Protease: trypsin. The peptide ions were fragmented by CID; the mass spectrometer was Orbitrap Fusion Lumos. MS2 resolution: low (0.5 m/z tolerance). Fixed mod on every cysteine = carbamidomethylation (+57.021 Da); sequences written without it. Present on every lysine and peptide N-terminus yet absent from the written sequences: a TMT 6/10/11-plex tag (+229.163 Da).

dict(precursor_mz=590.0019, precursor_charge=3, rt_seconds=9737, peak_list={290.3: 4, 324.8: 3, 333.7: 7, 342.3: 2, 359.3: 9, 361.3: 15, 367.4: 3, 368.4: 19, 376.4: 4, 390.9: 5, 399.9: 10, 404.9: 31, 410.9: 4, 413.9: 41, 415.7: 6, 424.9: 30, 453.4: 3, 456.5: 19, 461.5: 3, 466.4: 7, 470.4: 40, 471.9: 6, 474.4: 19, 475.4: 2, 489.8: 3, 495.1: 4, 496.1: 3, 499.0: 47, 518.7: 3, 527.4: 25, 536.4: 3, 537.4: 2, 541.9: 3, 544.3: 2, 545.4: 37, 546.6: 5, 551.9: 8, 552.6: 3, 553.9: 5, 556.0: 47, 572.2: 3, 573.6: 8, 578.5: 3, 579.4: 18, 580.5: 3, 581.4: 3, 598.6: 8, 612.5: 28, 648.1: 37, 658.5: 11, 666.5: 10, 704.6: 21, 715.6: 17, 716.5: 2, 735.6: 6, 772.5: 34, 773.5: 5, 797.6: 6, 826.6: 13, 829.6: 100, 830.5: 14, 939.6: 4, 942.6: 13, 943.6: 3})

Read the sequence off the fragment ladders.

Precursor m/z = 590.0019, charge = 3+, neutral mass = 1766.984 Da.

y series from the C-terminal end, starting value H2O + H+ (19.018):
y2 361.3: +342.3 = maybe R + W; order not shown
y3 474.4: +113.1 = L/I
y4 545.4: +71.0 = A
y5 658.5: +113.1 = L/I
y6 715.6: +57.1 = G
y7 772.5: +56.9 = G
y8 829.6: +57.1 = G
y9 942.6: +113.0 = L/I
What remains between the final y ion and the whole peptide (MH+)? 825.4 = an unresolved gap

Reading from the N-terminal end, the b series starts at a proton (1.007):
b1 367.4: +366.4 = H with the terminal +229.16
b2 466.4: +99.0 = V
b3 579.4: +113.0 = L/I
b4 666.5: +87.1 = S
b5 826.6: +160.1 = C(+57.02)
b6 939.6: +113.0 = L/I

Sequence with mass gaps: HVLSCLGGGLAL[gap 342.3]. Each L may be isoleucine.

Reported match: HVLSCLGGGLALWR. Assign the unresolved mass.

- WR: calculated 342.180, observed 342.3
Peptide mass: 1766.982 Da (calculated).

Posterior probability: 99%
Matched peaks: {"290.3": "b3 2+", "361.3": "y2", "367.4": "b1", "413.9": "b5 2+", "456.5": "y3-H2O", "466.4": "b2", "470.4": "b6 2+", "471.9": "y9 2+", "474.4": "y3", "475.4": "y3 13C", "499.0": "b7 2+", "527.4": "b8 2+ or y4-H2O", "545.4": "y4", "546.6": "y4 13C", "551.9": "y10 2+", "556.0": "b9 2+", "579.4": "b3", "580.5": "b3 13C", "612.5": "b10 2+", "648.1": "b11 2+", "658.5": "y5", "666.5": "b4", "704.6": "b12 2+", "715.6": "y6", "716.5": "y6 13C", "772.5": "y7", "773.5": "y7 13C", "797.6": "b13 2+", "826.6": "b5", "829.6": "y8", "830.5": "y8 13C", "939.6": "b6", "942.6": "y9", "943.6": "y9 13C"}